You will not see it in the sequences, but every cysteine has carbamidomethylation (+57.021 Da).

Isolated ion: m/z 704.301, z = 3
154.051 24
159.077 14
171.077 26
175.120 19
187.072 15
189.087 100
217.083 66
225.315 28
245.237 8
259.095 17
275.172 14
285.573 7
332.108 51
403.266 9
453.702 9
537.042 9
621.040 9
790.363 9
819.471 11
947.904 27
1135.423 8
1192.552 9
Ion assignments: 189.087 is a2, 217.083 is b2, 332.108 is b3, 947.904 is y16(2+), 259.095 is EE internal, 187.072 is DA internal, 275.172 is y2, 159.077 is DA-28 internal, 819.471 is y7, 403.266 is y3, 790.363 is y13(2+)
Match: SEDAEEEEDEESSNKKQK [0.90]
PTMs: none; Theoretical neutral mass: 2109.8822 Da; Intensity explained: 68%; From protein: Nuclear localization sequence-binding protein (NSR1, P27476); Protein positions: 143-160; Organism: Saccharomyces cerevisiae; Observed mass: 2109.881 Da; Stretches of unproven order: S1-E2, A4-E5, E6-E11, S12-K15, Q17-K18

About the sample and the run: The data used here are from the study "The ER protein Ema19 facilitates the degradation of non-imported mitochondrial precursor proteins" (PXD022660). The study's record names Chlamydomonas reinhardtii and Saccharomyces cerevisiae. The study asks how the ER membrane protein Ema19 affects the fate of mitochondrial precursor proteins that fail to be imported in yeast. Digestion enzyme: trypsin. Data acquired on Q Exactive HF. Peaks come from MaxQuant's processed lists, in which most multiply charged fragments are given as 1+.